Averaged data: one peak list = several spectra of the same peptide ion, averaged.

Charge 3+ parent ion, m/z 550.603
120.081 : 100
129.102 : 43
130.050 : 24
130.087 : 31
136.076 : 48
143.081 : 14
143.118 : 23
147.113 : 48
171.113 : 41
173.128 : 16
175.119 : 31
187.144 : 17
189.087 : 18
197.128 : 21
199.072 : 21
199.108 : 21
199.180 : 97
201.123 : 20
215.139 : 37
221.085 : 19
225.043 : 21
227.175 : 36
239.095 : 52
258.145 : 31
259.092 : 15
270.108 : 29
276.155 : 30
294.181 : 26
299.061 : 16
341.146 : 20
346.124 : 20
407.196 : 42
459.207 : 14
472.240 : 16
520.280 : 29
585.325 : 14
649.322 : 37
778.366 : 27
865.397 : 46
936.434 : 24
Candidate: LIESAAEASEELMEK
Probability: 99%
Next best: none
Modifications: none | Protein match: Elongation factor G (fusA, P0A6M8) | Organism: Escherichia coli | Order not shown by the fragments: E3-A6
Matched peaks: {"129.102": "y1-H2O", "130.087": "y1-NH3", "147.113": "y1", "199.180": "a2", "227.175": "b2", "258.145": "y2-H2O", "276.155": "y2", "346.124": "int SEE", "407.196": "y3", "459.207": "int SEEL", "520.280": "y4", "585.325": "b6", "649.322": "y5", "778.366": "y6", "865.397": "y7", "936.434": "y8"}

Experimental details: Taxonomy: Escherichia coli. Fragmentation method: HCD.